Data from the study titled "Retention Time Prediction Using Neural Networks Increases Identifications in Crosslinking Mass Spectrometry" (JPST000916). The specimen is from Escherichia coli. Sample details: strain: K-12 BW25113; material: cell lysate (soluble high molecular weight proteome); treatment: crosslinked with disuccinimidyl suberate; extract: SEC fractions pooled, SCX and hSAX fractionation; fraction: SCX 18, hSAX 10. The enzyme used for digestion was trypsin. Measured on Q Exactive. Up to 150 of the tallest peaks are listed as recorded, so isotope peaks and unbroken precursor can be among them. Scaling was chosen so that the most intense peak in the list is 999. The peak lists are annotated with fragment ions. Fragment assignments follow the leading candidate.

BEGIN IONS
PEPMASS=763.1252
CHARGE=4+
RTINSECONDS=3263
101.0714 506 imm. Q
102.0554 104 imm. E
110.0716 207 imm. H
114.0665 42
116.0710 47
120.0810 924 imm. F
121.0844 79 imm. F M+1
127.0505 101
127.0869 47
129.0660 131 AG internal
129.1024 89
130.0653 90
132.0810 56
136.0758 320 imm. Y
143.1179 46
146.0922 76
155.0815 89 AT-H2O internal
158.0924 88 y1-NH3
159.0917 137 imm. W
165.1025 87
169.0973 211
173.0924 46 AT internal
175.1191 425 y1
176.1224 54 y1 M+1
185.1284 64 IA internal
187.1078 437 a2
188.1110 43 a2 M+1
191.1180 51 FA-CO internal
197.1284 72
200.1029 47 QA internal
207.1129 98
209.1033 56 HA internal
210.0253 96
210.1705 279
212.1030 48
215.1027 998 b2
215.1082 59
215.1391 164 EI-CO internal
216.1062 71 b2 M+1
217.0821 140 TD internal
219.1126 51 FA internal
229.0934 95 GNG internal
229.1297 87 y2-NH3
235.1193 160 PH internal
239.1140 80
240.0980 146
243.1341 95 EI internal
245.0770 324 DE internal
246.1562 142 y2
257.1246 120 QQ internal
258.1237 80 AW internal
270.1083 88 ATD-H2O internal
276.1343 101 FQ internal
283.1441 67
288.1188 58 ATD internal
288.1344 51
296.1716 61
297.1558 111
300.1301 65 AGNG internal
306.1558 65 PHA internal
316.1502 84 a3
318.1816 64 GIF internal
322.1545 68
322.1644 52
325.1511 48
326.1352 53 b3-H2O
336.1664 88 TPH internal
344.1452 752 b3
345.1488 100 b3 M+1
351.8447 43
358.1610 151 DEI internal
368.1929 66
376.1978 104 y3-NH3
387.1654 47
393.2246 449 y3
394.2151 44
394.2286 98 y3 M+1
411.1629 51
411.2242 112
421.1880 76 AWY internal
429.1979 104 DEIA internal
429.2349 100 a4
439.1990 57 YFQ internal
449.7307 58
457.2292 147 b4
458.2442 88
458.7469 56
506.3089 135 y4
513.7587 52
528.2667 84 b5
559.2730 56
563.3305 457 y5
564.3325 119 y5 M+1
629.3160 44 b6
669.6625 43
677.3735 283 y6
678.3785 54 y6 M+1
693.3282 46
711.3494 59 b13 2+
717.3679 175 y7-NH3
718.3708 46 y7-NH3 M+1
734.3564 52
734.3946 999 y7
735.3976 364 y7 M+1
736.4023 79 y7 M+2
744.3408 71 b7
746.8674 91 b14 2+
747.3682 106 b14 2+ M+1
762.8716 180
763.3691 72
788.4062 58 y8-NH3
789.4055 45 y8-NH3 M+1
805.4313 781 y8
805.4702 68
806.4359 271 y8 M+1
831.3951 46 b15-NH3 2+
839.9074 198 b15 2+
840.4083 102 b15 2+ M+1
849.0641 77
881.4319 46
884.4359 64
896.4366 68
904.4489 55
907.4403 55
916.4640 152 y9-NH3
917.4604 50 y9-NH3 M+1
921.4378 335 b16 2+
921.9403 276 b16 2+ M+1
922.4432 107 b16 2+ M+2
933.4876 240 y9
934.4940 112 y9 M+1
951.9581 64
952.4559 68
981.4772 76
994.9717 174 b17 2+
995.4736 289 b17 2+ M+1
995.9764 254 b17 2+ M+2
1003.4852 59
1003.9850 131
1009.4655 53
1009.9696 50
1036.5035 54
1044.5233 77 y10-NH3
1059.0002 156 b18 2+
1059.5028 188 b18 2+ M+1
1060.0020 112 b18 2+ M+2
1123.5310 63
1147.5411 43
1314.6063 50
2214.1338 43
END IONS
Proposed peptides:
#1 VDEIATDVDKTPHAWYFQQAGNGIFAR (prob. 0.99)
Mods: none
Calculated monoisotopic mass: 3048.4730 Da
Error: -0.4 ppm
Share of listed intensity explained: 78%
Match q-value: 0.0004
Source protein: Aspartate carbamoyltransferase catalytic subunit (pyrB, P0A788)
Protein positions: 271-297
Species: Escherichia coli
Measured neutral mass: 3048.472 Da